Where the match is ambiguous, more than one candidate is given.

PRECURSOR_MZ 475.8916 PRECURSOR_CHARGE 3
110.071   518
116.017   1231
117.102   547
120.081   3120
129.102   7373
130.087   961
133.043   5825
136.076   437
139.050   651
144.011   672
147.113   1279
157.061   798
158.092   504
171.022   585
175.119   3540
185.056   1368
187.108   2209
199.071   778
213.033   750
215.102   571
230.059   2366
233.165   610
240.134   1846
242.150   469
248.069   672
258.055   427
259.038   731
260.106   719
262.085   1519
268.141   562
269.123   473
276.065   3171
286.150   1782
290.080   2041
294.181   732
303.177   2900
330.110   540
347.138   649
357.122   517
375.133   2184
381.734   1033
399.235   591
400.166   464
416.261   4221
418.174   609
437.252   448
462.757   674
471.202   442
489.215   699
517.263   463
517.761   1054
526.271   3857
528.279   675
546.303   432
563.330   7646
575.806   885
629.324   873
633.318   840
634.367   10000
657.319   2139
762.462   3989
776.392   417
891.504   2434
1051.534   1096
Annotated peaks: 120.081 is immonium F, 133.043 is a1+, 158.092 is y1-NH3+, 175.119 is y1+, 187.108 is internal-DV-CO, 215.102 is internal-DV, 242.150 is internal-IQ, 248.069 is a2+, 258.055 is b2-H2O+, 260.106 is internal-VC[+57.0215], 262.085 is internal-C[+57.0215]E-CO, 276.065 is b2+, 286.150 is y2-NH3+, 290.080 is internal-C[+57.0215]E, 303.177 is y2+, 347.138 is a3+, 357.122 is b3-H2O+, 375.133 is b3+, 381.734 is y6++, 399.235 is y3-NH3+, 400.166 is internal-C[+57.0215]EK-H2O, 416.261 is y3+, 418.174 is internal-C[+57.0215]EK, 437.252 is y7-H2O++, 489.215 is internal-C[+57.0215]EKA, 517.263 is y8-H2O++, 517.761 is y8-NH3++, 526.271 is y8++, 546.303 is y4-NH3+, 563.330 is y4+, 575.806 is y9++, 633.318 is y10++, 634.367 is y5+, 762.462 is y6+, 891.504 is y7+, 1051.534 is y8+
Suggested sequence: C[+57.0215]DVC[+57.0215]EKAFIQR
Match probability: 0.99
Modified residues: carbamidomethylation on C1 and carbamidomethylation on C4 | Monoisotopic mass: 1424.6541 Da | Backbone bonds with an ion: 10 of 10 | Observed mass: 1424.653 Da

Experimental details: The fragments were produced by HCD. Material: synthetic peptides.